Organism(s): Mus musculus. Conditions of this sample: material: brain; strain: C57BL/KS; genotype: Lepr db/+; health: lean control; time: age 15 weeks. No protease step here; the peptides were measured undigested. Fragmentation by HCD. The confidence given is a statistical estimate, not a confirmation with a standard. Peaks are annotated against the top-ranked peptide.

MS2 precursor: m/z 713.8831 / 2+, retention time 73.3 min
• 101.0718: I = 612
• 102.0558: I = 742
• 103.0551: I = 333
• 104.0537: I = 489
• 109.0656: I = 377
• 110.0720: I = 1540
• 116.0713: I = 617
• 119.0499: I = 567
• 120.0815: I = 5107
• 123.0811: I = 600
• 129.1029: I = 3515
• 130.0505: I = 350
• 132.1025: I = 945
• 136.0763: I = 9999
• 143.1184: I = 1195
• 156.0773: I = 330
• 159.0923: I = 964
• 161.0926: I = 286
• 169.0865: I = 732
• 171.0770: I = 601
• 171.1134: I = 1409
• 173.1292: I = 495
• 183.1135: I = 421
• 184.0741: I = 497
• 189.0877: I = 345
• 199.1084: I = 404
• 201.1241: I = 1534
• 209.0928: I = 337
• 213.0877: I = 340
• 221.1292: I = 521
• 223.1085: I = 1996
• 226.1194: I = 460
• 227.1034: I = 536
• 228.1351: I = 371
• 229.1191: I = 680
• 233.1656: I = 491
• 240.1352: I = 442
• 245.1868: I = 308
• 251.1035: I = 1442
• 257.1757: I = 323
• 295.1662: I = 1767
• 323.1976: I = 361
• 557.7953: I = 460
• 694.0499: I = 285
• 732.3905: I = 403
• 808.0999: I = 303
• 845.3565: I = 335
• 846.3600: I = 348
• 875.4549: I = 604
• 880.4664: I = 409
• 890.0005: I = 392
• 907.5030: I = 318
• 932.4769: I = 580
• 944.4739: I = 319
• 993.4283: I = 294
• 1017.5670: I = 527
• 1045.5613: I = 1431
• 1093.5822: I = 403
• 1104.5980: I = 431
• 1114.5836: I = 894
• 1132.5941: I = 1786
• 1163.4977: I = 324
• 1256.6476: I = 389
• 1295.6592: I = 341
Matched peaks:
mz,ion
101.0718,Q immonium
132.1025,y1+
136.0763,Y immonium
143.1184,a2+
159.0923,W immonium
171.1134,b2+
173.1292,internal LS-CO
183.1135,internal LS-H2O
201.1241,internal LS
223.1085,internal SY-CO
251.1035,internal SY
295.1662,y2+
557.7953,b10-H2O++
875.4549,b7+
907.5030,y8+
932.4769,b8+
1017.5670,a9+
1045.5613,b9+
1093.5822,y9+
1104.5980,a10+
1114.5836,b10-H2O+
1132.5941,b10+
1256.6476,y10+
1295.6592,b11+
ID: VAYWRQAGLSYI (99%)
Precursor mass error: +7.8 ppm
From protein: ATP synthase F(1) complex subunit epsilon, mitochondrial (Atp5f1e, P56382)
Protein positions: 2-13
Organism: Mus musculus